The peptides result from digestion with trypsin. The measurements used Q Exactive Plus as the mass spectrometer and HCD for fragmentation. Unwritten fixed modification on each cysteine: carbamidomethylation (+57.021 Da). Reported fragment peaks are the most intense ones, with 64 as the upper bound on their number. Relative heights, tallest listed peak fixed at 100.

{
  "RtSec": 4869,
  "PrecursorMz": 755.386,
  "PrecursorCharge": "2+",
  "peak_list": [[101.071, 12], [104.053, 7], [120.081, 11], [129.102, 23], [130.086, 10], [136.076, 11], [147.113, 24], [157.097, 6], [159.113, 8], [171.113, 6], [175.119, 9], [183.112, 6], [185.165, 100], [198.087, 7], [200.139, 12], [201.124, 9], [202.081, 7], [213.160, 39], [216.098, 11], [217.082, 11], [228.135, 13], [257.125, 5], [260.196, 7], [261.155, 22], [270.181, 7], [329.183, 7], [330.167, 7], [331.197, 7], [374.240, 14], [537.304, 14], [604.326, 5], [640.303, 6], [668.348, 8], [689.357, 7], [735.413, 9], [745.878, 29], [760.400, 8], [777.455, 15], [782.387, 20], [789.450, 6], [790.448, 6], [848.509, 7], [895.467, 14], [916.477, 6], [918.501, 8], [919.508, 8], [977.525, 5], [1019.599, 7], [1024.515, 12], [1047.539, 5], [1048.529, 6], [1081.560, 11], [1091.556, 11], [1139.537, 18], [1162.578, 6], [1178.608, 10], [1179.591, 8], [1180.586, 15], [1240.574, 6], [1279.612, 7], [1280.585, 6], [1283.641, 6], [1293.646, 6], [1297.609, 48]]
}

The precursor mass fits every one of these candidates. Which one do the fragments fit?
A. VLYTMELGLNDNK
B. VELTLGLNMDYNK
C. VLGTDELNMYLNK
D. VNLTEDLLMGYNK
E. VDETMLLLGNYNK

Selected: C, VLGTDELNMYLNK. Counting the matched b and y ions gives 4 for A, 2 for B, 13 for C, 2 for D and 2 for E.

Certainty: confident, 99%
Ion assignments:
147.113 → y1
261.155 → y2
374.240 → y3
537.304 → y4
668.348 → y5
782.387 → y6
895.467 → y7
1024.515 → y8
1139.537 → y9
1240.574 → y10
1297.609 → y11
213.160 → b2
270.181 → b3
129.102 → y1-H2O
130.086 → y1-NH3
1279.612 → y11-H2O
1280.585 → y11-NH3
640.303 → y11-H2O²⁺
185.165 → a2
171.113 → int. LG
200.139 → int. LN-CO
217.082 → int. TD
228.135 → int. LN
104.053 → immonium M
136.076 → immonium Y